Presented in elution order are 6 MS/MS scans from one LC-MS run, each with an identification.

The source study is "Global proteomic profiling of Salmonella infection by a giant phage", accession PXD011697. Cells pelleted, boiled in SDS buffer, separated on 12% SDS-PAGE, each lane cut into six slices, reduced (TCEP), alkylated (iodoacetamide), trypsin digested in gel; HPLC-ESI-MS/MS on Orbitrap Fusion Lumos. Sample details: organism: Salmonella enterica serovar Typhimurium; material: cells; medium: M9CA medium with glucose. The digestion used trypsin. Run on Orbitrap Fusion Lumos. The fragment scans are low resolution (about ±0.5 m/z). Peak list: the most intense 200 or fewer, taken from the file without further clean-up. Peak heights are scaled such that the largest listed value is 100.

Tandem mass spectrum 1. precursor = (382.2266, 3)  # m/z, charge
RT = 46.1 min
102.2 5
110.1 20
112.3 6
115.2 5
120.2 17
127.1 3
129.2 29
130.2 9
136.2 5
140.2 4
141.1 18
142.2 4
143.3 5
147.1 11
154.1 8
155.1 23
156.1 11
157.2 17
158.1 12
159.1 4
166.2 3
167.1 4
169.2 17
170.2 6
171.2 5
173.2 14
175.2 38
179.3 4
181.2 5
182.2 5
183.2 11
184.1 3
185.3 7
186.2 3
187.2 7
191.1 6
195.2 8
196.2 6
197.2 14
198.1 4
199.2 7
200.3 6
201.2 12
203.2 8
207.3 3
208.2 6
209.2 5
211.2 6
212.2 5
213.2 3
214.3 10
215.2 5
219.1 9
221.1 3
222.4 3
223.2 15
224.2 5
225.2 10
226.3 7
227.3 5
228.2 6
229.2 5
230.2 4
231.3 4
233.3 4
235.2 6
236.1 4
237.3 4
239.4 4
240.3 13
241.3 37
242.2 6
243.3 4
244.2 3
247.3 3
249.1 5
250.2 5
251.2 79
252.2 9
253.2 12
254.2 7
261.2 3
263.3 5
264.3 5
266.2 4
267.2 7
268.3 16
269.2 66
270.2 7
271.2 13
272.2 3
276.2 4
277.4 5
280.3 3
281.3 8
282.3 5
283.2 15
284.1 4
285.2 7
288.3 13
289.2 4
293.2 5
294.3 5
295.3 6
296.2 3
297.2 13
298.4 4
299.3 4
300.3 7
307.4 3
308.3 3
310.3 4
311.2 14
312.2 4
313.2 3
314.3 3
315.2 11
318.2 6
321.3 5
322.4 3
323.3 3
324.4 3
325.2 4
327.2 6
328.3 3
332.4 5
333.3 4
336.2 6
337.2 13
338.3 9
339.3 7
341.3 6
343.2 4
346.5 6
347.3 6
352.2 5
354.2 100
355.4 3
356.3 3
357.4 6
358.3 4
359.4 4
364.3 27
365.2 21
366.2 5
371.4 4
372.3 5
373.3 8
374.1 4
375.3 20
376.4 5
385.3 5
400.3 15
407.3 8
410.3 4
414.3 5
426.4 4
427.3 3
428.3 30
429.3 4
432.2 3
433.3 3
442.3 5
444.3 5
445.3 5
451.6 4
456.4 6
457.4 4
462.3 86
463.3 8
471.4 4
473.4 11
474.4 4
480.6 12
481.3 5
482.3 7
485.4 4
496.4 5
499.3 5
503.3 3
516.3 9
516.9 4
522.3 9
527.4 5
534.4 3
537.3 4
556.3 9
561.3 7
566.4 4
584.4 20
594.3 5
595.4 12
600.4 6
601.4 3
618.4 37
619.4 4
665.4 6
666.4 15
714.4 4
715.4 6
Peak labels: 175.2 (y(1) +R), 288.3 (y(2) +L), 375.3 (y(3) +S), 462.3 (y(4) +S), 561.3 (y(5) +V), 618.4 (y(6) +G), 473.4 (y(9)++ +DIV), 315.2 (b(3) +KAD), 428.3 (b(4) +I), 527.4 (b(5) +V), 584.4 (b(6) +G), 157.2 (y(1)-H2O), 271.2 (y(2)-NH3), 297.2 (b(3)-H2O), 400.3 (a(4)), 376.4 (y(3) isotope), 463.3 (y(4) isotope), 619.4 (y(6) isotope)
Best match: KADIVGVSSLR
Match confidence: 99%
Other candidates: -
Modifications: none
Bond coverage: 9 of 10

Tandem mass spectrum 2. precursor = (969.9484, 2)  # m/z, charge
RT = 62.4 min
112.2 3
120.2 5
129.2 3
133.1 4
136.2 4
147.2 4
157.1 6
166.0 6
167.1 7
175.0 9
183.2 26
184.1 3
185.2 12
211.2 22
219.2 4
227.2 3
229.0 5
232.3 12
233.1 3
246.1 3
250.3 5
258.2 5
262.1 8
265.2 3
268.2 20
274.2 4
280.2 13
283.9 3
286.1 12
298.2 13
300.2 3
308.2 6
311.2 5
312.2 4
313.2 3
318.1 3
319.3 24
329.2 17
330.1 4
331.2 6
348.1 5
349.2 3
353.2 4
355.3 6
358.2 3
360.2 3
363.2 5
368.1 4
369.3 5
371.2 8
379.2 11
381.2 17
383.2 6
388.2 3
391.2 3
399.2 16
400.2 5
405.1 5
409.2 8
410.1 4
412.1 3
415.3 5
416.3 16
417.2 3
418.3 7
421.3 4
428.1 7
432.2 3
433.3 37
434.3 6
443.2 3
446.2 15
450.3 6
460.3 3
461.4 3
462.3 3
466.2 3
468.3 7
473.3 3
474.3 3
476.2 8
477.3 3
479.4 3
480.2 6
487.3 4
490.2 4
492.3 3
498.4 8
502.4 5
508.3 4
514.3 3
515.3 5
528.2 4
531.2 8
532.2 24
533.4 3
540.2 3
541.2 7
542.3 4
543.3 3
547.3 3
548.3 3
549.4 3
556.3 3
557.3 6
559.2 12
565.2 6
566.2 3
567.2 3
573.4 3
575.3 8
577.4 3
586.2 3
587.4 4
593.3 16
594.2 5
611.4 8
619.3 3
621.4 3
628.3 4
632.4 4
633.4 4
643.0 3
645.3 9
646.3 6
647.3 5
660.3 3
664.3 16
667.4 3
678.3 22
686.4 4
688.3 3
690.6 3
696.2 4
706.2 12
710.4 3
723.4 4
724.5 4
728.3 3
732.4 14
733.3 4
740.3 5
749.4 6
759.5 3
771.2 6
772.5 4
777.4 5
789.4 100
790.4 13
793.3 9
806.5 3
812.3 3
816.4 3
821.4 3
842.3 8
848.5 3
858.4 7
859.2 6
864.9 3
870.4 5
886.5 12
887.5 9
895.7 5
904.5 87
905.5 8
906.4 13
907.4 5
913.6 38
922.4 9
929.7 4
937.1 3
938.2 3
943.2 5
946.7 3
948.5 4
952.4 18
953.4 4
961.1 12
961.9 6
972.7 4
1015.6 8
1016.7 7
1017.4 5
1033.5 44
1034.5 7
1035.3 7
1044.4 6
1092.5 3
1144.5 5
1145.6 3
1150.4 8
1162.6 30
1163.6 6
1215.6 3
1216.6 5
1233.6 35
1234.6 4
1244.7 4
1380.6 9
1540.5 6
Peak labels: 175.0 (y(1) +R), 232.3 (y(2) +G), 319.3 (y(3) +S), 433.3 (y(4) +N), 532.2 (y(5) +V), 645.3 (y(6) +I), 732.4 (y(7) +S), 789.4 (y(8) +G), 904.5 (y(9) +D), 1033.5 (y(10) +E), 1162.6 (y(11) +E), 1233.6 (y(12) +A), 1380.6 (y(13) +F), 913.6 (y(17)++), 211.2 (b(2) +LP), 298.2 (b(3) +S), 399.2 (b(4) +T), 559.2 (b(5) +C(+57.02)), 706.2 (b(6) +F), 777.4 (b(7) +A), 906.4 (b(8) +E), 1150.4 (b(10) +ED), 157.1 (y(1)-H2O), 415.3 (y(4)-H2O), 416.3 (y(4)-NH3), 514.3 (y(5)-H2O), 515.3 (y(5)-NH3), 772.5 (y(8)-NH3), 886.5 (y(9)-H2O), 1015.6 (y(10)-H2O), 1144.5 (y(11)-H2O), 1215.6 (y(12)-H2O), 1216.6 (y(12)-NH3), 280.2 (b(3)-H2O), 381.2 (b(4)-H2O), 688.3 (b(6)-H2O), 183.2 (a(2)), 749.4 (a(7)), 961.1 (precursor-H2O++), 120.2 (immonium F), 400.2 (b(4) isotope), 417.2 (y(4)-NH3 isotope), 434.3 (y(4) isotope), 533.4 (y(5) isotope), 733.3 (y(7) isotope), 790.4 (y(8) isotope), 905.5 (y(9) isotope), 907.4 (b(8) isotope), 1034.5 (y(10) isotope), 1163.6 (y(11) isotope), 1234.6 (y(12) isotope)
Best match: LPSTC(+57.02)FAEEDGSIVNSGR
Match confidence: 99%
Other candidates: -
Modifications: carbamidomethylation on C5
Bond coverage: 17 of 17

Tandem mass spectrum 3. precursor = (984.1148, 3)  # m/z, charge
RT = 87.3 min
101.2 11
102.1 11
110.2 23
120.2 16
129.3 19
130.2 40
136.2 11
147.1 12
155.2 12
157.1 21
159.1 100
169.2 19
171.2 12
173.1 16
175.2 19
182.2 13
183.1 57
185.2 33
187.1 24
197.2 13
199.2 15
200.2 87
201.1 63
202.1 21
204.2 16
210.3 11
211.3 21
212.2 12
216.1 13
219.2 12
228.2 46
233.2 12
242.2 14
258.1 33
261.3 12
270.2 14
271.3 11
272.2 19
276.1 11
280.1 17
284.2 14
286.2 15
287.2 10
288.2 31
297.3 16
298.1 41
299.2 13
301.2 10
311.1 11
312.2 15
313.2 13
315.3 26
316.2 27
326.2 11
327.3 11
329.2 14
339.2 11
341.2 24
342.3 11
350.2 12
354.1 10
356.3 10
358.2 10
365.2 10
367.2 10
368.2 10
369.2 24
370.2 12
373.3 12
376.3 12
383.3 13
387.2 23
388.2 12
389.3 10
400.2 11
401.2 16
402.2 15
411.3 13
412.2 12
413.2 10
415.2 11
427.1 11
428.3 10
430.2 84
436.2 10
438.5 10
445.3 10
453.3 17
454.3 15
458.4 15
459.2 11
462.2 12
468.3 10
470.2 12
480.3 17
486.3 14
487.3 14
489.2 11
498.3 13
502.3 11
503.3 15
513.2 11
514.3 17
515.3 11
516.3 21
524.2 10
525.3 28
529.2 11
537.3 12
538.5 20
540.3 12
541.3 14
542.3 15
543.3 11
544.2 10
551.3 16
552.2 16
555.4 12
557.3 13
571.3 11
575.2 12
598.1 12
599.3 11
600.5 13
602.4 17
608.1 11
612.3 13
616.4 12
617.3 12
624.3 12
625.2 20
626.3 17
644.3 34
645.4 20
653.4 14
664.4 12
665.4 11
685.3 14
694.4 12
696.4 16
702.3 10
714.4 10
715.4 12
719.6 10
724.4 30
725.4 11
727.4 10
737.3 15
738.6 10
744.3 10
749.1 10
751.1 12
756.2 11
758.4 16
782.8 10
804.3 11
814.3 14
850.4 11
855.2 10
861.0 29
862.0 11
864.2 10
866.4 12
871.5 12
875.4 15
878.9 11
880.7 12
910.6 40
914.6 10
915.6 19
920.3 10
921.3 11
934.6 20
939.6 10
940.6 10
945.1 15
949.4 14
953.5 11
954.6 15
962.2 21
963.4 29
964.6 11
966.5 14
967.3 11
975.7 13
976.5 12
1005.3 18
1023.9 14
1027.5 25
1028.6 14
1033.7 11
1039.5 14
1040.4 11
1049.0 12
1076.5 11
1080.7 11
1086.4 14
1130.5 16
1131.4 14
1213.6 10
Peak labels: 175.2 (y(1) +R), 480.3 (y(4) +AM(+15.99)S), 551.3 (y(5) +A), 664.4 (y(6) +I), 1027.5 (y(9) +PEH), 910.6 (y(17)++), 1080.7 (y(20)++ +LNI), 316.2 (b(2) +EW), 387.2 (b(3) +A), 516.3 (b(4) +E), 644.3 (b(6) +AG), 298.1 (b(2)-H2O), 288.2 (a(2)), 110.2 (immonium H), 120.2 (immonium F), 159.1 (immonium W), 1028.6 (y(9) isotope)
Best match: EWAEAGFLNIVGGC(+57.02)C(+57.02)GTTPEHIAAM(+15.99)SR
Match confidence: 99%
Other candidates: -
Modifications: carbamidomethylation on C14, carbamidomethylation on C15 and oxidation on M25
Bond coverage: 11 of 26

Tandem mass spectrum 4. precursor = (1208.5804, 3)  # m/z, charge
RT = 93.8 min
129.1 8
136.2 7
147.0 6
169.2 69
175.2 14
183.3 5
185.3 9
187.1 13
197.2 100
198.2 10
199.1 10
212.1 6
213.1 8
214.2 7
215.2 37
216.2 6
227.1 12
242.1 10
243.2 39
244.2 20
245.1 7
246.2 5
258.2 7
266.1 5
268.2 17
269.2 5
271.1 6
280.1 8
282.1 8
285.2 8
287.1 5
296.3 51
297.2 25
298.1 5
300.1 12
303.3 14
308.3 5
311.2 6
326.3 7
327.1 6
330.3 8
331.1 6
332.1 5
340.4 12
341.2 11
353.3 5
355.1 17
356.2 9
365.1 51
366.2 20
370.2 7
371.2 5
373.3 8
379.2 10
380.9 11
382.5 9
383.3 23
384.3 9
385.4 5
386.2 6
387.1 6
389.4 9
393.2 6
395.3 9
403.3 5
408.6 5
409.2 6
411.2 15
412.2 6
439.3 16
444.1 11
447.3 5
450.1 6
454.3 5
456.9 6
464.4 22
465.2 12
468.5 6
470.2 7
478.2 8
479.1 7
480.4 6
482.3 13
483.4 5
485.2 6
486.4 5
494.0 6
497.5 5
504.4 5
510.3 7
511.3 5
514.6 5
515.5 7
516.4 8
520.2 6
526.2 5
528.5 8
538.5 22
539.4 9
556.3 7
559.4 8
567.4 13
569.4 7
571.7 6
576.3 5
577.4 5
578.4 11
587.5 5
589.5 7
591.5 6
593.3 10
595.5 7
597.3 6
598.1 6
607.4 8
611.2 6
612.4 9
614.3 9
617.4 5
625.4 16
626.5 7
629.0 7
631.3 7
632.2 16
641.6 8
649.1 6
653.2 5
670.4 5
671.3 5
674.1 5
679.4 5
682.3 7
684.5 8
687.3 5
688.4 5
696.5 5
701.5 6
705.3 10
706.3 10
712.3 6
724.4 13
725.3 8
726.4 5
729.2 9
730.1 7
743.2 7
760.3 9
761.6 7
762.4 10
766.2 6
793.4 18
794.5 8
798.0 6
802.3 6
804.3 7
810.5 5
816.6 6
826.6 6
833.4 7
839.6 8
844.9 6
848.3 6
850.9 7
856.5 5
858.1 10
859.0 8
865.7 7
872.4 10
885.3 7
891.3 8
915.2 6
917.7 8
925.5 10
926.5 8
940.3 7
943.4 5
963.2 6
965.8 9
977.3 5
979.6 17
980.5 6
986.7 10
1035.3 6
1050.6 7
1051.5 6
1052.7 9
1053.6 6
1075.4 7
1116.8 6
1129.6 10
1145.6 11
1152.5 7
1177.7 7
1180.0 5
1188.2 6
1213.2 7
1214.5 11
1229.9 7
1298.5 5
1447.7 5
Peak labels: 175.2 (y(1) +R), 303.3 (y(2) +Q), 578.4 (y(4) +QM(+15.99)), 706.3 (y(5) +Q), 793.4 (y(6) +S), 979.6 (y(7) +W), 243.2 (b(2) +LE), 439.3 (b(4) +PV), 538.5 (b(5) +V), 625.4 (b(6) +S), 724.4 (b(7) +V), 1052.7 (b(10) +LQS), 285.2 (y(2)-H2O), 215.2 (a(2)), 136.2 (immonium Y), 539.4 (b(5) isotope), 626.5 (b(6) isotope), 725.3 (b(7) isotope), 794.5 (y(6) isotope), 980.5 (y(7) isotope), 1053.6 (b(10) isotope)
Best match: LEPVVSVLQSDPEQFEQLKEDYAWSQQM(+15.99)QR
Match confidence: 99%
Other candidates: -
Modifications: oxidation on M28
Bond coverage: 12 of 29

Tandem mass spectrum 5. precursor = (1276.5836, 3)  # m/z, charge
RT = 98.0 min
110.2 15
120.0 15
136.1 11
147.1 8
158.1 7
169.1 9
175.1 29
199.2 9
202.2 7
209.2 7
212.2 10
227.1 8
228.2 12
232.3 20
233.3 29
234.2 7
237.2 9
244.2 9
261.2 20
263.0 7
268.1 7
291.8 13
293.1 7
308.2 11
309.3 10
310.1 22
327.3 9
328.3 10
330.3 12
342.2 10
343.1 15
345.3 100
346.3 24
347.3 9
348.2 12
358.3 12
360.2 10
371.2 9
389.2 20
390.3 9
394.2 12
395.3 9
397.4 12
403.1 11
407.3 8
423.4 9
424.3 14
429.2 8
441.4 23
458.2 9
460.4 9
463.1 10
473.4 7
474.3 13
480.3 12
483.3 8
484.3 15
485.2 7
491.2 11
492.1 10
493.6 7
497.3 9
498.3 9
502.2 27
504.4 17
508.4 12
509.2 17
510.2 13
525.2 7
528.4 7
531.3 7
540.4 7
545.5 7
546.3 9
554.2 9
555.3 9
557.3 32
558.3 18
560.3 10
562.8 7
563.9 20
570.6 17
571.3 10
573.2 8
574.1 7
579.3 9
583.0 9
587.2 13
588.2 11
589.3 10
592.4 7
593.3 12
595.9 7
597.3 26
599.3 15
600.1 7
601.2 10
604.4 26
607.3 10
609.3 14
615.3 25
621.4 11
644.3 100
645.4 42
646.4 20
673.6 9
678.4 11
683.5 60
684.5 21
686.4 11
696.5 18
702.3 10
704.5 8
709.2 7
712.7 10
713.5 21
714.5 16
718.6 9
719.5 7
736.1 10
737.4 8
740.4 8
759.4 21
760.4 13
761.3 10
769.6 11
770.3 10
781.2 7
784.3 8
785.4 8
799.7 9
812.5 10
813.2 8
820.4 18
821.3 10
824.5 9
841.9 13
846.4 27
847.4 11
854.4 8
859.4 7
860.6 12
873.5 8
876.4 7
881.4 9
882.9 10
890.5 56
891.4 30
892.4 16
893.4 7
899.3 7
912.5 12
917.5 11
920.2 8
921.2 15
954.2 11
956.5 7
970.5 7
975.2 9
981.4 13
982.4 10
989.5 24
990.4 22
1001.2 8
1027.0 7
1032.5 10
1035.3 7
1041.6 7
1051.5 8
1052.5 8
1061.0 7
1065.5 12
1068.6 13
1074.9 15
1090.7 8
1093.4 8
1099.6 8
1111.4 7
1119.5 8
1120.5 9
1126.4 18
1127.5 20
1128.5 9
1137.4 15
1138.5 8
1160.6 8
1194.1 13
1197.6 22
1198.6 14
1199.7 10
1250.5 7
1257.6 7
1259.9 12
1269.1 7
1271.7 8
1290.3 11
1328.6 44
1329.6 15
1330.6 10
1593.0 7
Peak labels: 175.1 (y(1) +R), 232.3 (y(2) +G), 345.3 (y(3) +I), 460.4 (y(4) +D), 557.3 (y(5) +P), 644.3 (y(6) +S), 759.4 (y(7) +D), 890.5 (y(8) +M), 989.5 (y(9) +V), 1197.6 (y(11) +AH), 1035.3 (y(19)++), 394.2 (b(3) +YDD), 621.4 (b(5) +NL), 899.3 (b(7) +DY), 1259.9 (b(22)++), 1593.0 (b(28)++), 158.1 (y(1)-NH3), 327.3 (y(3)-H2O), 540.4 (y(5)-NH3), 873.5 (y(8)-NH3), 491.2 (b(4)-NH3), 1119.5 (b(9)-H2O), 136.1 (immonium Y), 645.4 (y(6) isotope), 760.4 (y(7) isotope), 891.4 (y(8) isotope), 1198.6 (y(11) isotope)
Best match: YDDNLDYTHIGHDISC(+57.02)NLGSLNIAHVMDSPDIGR
Match confidence: 99%
Other candidates: -
Modifications: carbamidomethylation on C16
Bond coverage: 15 of 33

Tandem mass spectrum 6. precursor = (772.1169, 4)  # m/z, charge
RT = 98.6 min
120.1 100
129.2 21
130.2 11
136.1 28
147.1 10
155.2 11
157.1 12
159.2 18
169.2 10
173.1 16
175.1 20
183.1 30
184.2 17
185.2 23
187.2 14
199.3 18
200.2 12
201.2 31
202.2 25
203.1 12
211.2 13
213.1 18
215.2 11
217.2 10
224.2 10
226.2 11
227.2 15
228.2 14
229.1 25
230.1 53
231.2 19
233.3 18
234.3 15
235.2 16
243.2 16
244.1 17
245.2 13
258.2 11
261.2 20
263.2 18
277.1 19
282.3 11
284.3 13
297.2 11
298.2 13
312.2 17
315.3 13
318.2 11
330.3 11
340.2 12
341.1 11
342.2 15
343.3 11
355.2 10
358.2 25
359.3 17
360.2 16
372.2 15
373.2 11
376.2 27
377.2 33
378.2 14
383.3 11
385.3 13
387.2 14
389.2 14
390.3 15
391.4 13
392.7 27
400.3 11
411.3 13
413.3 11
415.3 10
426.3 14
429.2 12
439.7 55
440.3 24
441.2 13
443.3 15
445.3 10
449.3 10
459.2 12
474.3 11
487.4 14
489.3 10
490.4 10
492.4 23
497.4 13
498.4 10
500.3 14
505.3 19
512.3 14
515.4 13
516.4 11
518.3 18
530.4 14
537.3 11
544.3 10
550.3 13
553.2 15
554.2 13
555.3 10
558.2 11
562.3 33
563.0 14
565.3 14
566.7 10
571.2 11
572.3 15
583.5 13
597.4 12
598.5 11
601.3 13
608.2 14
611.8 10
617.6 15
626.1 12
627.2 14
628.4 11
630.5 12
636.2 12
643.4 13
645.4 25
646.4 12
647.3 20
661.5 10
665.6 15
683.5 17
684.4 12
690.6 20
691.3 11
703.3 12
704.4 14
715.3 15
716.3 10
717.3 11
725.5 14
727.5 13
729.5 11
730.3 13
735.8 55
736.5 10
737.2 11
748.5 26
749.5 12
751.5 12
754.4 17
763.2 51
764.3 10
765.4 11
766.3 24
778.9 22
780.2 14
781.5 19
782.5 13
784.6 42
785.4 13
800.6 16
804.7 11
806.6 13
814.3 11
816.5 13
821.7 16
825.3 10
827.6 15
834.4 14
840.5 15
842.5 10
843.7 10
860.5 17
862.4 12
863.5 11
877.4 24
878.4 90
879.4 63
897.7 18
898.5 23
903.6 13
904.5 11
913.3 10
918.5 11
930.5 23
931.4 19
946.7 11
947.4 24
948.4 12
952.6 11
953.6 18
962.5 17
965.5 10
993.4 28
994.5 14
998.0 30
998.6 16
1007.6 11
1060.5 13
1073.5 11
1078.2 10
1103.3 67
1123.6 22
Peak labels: 175.1 (y(1) +R), 389.2 (y(3) +TL), 518.3 (y(4) +E), 647.3 (y(5) +E), 784.6 (y(6) +H), 1123.6 (y(9) +PEL), 562.3 (y(9)++), 748.5 (y(12)++ +DKE), 1103.3 (y(18)++), 735.8 (y(18)+++), 230.1 (b(2) +ND), 377.2 (b(3) +F), 120.1 (immonium F), 159.2 (immonium W), 785.4 (y(6) isotope)
Best match: NDFDLEM(+15.99)PIAEWLDKEPELHEETLR
Match confidence: 99%
Other candidates: -
Modifications: oxidation on M7
Bond coverage: 10 of 24